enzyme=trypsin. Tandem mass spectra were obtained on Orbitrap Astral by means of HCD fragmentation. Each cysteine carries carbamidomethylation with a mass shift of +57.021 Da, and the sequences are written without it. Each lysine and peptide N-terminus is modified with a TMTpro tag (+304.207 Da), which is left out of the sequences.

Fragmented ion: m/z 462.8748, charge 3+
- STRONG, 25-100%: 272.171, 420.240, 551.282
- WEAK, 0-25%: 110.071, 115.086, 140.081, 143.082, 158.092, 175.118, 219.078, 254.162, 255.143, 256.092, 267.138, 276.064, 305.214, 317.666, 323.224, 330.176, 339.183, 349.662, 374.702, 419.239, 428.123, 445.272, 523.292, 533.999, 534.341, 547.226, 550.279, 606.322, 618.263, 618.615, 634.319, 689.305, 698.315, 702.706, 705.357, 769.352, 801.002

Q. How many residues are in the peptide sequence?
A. 9 residues long.

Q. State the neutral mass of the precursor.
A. Neutral mass = 3 × (m/z − 1.00728) = 1385.603 Da.

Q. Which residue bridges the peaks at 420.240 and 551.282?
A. Spacing 131.042 -> methionine (M), residue mass 131.040.

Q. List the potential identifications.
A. N[+0.9840]MM[+15.9949]AACDPR
Confidence: 98%

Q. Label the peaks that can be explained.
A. y2 (272.171), b2 (551.282), b1 (420.240), y1 (175.118), y4 (547.226), b3 (698.315), y6 (689.305), y5 (618.263), int(AA-CO) (115.086), y2-NH3 (255.143), b3-CH4SO (634.319), whole tag (305.214), int(CD) (276.064), b4 (769.352), b4-CH4SO (705.357), y1-NH3 (158.092), y2-H2O (254.162), int(AA) (143.082), int(M[+15.9949]A) (219.078)